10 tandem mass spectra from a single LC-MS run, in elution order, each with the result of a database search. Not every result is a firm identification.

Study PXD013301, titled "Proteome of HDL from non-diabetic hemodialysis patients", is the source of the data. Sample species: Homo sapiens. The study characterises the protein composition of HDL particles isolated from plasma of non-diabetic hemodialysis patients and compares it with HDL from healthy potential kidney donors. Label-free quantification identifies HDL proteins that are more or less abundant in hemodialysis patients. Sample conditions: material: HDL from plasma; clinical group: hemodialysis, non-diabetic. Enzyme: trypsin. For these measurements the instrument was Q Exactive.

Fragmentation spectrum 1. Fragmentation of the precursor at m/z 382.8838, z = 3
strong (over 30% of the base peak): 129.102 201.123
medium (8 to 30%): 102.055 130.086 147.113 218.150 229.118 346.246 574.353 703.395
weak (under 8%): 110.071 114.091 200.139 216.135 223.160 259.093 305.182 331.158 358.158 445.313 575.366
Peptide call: TLTQEEK[Carbamidomethyl]IK (0.70)
Identified fragments:
mz,ion
147.11,y1 +K
445.31,y3 +K[Carbamidomethyl]I
223.16,y3²⁺
574.35,y4 +E
703.40,y5 +E
129.10,y1-H2O
130.09,y1-NH3
102.06,imm E

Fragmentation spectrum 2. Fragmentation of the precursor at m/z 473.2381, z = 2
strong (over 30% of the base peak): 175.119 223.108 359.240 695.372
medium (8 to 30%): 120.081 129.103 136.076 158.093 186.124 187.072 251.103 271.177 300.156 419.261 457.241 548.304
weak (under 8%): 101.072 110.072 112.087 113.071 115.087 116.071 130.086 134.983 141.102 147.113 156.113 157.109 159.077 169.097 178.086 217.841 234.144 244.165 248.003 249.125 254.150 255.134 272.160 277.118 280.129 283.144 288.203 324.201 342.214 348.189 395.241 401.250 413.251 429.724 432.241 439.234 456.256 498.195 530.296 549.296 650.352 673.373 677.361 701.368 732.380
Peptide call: SYFEK[Carbamidomethyl]SK (0.75)
Identified fragments:
mz,ion
147.11,y1 +K
234.14,y2 +S
419.26,y3 +K[Carbamidomethyl]
548.30,y4 +E
695.37,y5 +F
348.19,y5²⁺
429.72,y6²⁺ +Y
251.10,b2 +SY
129.10,y1-H2O
130.09,y1-NH3
401.25,y3-H2O
530.30,y4-H2O
677.36,y5-H2O
223.11,a2
249.13,internal FE-CO
277.12,internal FE
120.08,imm F
136.08,imm Y

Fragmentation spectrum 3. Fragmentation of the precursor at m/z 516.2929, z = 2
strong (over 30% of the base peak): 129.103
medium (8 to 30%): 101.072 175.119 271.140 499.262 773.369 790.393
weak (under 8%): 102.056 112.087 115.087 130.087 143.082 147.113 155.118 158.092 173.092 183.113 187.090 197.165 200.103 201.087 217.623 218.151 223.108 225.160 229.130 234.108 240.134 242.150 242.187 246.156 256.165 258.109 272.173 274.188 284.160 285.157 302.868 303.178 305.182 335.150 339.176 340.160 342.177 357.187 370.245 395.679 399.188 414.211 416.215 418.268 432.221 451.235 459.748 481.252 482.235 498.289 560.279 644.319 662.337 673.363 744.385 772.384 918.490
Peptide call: IKQS[Formyl]ELSAK (0.85)
Modifications: formylation on S4
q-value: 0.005
Protein's organism: Homo sapiens
Stretches of unproven order: S4-E5
Identified fragments:
mz,ion
147.11,y1 +K
218.15,y2 +A
305.18,y3 +S
418.27,y4 +L
662.34,y6 +S[Formyl]E
790.39,y7 +Q
918.49,y8 +K
459.75,y8²⁺
242.19,b2 +IK
370.25,b3 +Q
129.10,y1-H2O
130.09,y1-NH3
644.32,y6-H2O
772.38,y7-H2O
773.37,y7-NH3
451.24,y8-NH3²⁺
225.16,b2-NH3
101.07,imm Q
102.06,imm E

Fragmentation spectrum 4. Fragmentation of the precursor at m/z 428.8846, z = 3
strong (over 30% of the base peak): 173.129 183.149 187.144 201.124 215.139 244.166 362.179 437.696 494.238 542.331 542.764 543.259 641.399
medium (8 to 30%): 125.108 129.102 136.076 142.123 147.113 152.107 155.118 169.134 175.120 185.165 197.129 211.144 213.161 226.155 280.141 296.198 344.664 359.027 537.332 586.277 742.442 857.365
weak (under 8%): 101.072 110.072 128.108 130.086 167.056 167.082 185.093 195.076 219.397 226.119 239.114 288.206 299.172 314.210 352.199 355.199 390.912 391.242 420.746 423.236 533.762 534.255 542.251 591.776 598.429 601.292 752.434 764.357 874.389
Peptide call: LSPLGEEMRD[Dehydrated]R (0.85)
Modifications: dehydration on D10
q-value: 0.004
Protein's organism: Homo sapiens
Stretches of unproven order: G5-E6, M8-D10
Identified fragments:
mz,ion
175.12,y1 +R
280.14,y4²⁺ +MRD[Dehydrated]
344.66,y5²⁺ +E
874.39,y7 +GE
437.70,y7²⁺
494.24,y8²⁺ +L
542.76,y9²⁺ +P
362.18,y9³⁺
586.28,y10²⁺ +S
201.12,b2 +LS
542.25,y4-NH3
857.37,y7-NH3
533.76,y9-H2O²⁺
534.26,y9-NH3²⁺
173.13,a2
355.20,internal SPLG

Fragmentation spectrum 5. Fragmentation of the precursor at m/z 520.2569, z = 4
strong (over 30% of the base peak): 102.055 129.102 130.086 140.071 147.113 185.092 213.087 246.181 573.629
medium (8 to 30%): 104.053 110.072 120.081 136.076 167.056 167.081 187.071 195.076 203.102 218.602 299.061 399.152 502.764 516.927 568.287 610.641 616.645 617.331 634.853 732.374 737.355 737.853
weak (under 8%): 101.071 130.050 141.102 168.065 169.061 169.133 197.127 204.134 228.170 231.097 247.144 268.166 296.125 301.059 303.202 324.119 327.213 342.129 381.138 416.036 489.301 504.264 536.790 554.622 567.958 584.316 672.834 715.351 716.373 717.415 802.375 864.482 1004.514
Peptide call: ETEGLRQEMSK[Carbamidomethyl]DLEEVK (0.70)
Identified fragments:
mz,ion
147.11,y1 +K
246.18,y2 +V
504.26,y4 +EE
732.37,y6 +DL
1004.51,y8 +SK[Carbamidomethyl]
502.76,y8²⁺
568.29,y9²⁺ +M
516.93,y12³⁺ +RQE
554.62,y13³⁺ +L
573.63,y14³⁺ +G
616.65,y15³⁺ +E
231.10,b2 +ET
129.10,y1-H2O
130.09,y1-NH3
228.17,y2-H2O
715.35,y6-NH3
213.09,b2-H2O
342.13,b3-H2O
399.15,b4-H2O
102.06,a1
203.10,a2
169.06,internal EG-H2O
187.07,internal EG
327.21,internal GLR
101.07,imm Q
104.05,imm M

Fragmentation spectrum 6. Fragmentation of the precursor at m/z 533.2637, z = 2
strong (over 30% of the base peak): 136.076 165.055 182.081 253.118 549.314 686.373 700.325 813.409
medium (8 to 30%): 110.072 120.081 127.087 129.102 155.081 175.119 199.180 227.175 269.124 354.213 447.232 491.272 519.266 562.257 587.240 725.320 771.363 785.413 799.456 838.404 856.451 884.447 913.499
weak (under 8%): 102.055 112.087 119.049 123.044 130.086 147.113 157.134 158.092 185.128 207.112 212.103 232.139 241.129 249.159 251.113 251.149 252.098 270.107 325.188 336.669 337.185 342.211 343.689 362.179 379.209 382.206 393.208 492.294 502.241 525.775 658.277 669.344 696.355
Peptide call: GEREDLIAY (0.95)
Modifications: none
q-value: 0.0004
Protein's organism: Bos taurus
Stretches of unproven order: G1-D5
Identified fragments:
mz,ion
182.08,y1 +Y
253.12,y2 +A
587.24,b5
700.33,b6 +L
813.41,b7 +I
884.45,b8 +A
785.41,a7
856.45,a8
102.06,imm E
112.09,imm R-NH3
136.08,imm Y

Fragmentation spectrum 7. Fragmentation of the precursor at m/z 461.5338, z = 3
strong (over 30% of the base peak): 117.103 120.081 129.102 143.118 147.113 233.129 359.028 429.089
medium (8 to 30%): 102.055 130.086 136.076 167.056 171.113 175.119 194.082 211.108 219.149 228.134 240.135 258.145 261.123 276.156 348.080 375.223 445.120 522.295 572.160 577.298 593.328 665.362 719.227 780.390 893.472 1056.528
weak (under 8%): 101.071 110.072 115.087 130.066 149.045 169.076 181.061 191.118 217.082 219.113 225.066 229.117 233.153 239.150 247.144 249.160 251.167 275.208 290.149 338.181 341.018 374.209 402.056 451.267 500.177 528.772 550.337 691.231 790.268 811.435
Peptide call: AVM[Oxidation]DDFAAFVEK with an aluminium ion in place of three protons (+23.958 Da); the site is not settled (0.90)
Protein's organism: Homo sapiens
Identified fragments:
mz,ion
147.11,y1 +K
276.16,y2 +E
375.22,y3 +V
522.30,y4 +F
593.33,y5 +A
811.44,y7 +FA
171.11,b2 +AV
572.16,b5 +M[Oxidation]D[Cation:Al]D
719.23,b6 +F
790.27,b7 +A
129.10,y1-H2O
130.09,y1-NH3
258.15,y2-H2O
130.07,y2-NH3²⁺
143.12,a2
290.15,a3
691.23,a6
402.06,internal M[Oxidation]D[Cation:Al]D
102.06,imm E
120.08,imm F

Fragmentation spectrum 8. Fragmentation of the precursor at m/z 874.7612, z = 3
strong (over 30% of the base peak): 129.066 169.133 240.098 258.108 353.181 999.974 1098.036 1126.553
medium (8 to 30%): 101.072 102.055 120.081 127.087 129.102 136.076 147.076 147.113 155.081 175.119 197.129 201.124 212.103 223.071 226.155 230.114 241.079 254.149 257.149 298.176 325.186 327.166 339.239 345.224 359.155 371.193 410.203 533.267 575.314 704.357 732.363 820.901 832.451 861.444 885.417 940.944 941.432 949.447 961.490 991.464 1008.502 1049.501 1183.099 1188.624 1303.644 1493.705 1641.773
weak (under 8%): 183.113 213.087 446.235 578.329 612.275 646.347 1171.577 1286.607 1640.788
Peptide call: EQLGPVTQEFW[Trp->Kynurenin]DNLEKETEGLR (0.90)
Modifications: oxidation to kynurenine on W11
Protein's organism: Homo sapiens
Stretches of unproven order: E1-Q2, N13-L14, T18-E19, G20-L21
Identified fragments:
mz,ion
175.12,y1 +R
345.22,y3 +GL
575.31,y5 +TE
704.36,y6 +E
832.45,y7 +K
961.49,y8 +E
1188.62,y10 +NL
1303.64,y11 +D
1493.71,y12 +W[Trp->Kynurenin]
1640.79,y13 +F
820.90,y13²⁺
885.42,y14²⁺ +E
949.45,y15²⁺ +Q
999.97,y16²⁺ +T
1049.50,y17²⁺ +V
1098.04,y18²⁺ +P
1126.55,y19²⁺ +G
1183.10,y20²⁺ +L
258.11,b2 +EQ
371.19,b3 +L
1286.61,y11-NH3
940.94,y15-NH3²⁺
991.46,y16-NH3²⁺
240.10,b2-H2O
241.08,b2-NH3
353.18,b3-H2O
410.20,b4-H2O
102.06,a1
230.11,a2
127.09,internal GP-CO
155.08,internal GP
169.13,internal PV-CO
183.11,internal VT-H2O
197.13,internal PV
201.12,internal VT
254.15,internal GPV
298.18,internal PVT
359.16,internal TQE
101.07,imm Q
120.08,imm F

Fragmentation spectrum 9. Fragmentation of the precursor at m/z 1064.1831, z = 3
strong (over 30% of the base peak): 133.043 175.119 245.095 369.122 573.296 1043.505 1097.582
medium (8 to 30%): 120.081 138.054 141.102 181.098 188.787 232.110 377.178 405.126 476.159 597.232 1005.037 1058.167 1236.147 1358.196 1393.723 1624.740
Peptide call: M[Oxidation]PC[Carbamidomethyl]AEDYLSVVLN[Deamidated]QLC[Carbamidomethyl]VLHEKTPVSDR (0.40) / M[Oxidation]PC[Carbamidomethyl]AEDYLSVVLNQLC[Carbamidomethyl]VLHEKTPVSDR isolated at M+1 (0.20) / M[Oxidation]PC[Carbamidomethyl]AEDYLSVVLNQ[Deamidated]LC[Carbamidomethyl]VLHEKTPVSDR (0.10) / MP[Oxidation]C[Carbamidomethyl]AEDYLSVVLN[Deamidated]QLC[Carbamidomethyl]VLHEKTPVSDR (0.05)
Identified fragments for the first candidate:
mz,ion
175.12,y1 +R
377.18,y3 +SD
573.30,y5 +PV
1005.04,y17²⁺
1236.15,y21²⁺
1358.20,y23²⁺ +ED
1393.72,y24²⁺ +A
245.10,b2 +M[Oxidation]P
405.13,b3 +C[Carbamidomethyl]
476.16,b4 +A
181.10,b2-CH4SO
1058.17,p-H2O³⁺
133.04,imm C(cam)

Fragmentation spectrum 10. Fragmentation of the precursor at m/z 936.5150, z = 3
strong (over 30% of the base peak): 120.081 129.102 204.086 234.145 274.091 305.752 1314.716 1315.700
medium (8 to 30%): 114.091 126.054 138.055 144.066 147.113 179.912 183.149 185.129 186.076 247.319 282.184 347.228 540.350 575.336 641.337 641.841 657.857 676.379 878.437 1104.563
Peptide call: LAQKVPTADLEDVLPLAEDITN[Deamidated]ILSK (0.85)
Modifications: deamidation on N22
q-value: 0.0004
Protein's organism: Homo sapiens
Stretches of unproven order: L1-A2, Q3-V5, P6-D12, V13-L14, P15-L16, A17-I20, N22-I23
Identified fragments:
mz,ion
147.11,y1 +K
234.15,y2 +S
347.23,y3 +L
575.34,y5 +N[Deamidated]I
676.38,y6 +T
1104.56,y10
1314.72,y12 +PL
657.86,y12²⁺
185.13,b2 +LA
540.35,b5 +QKV
641.34,b12²⁺
129.10,y1-H2O
641.84,b12²⁺ isotope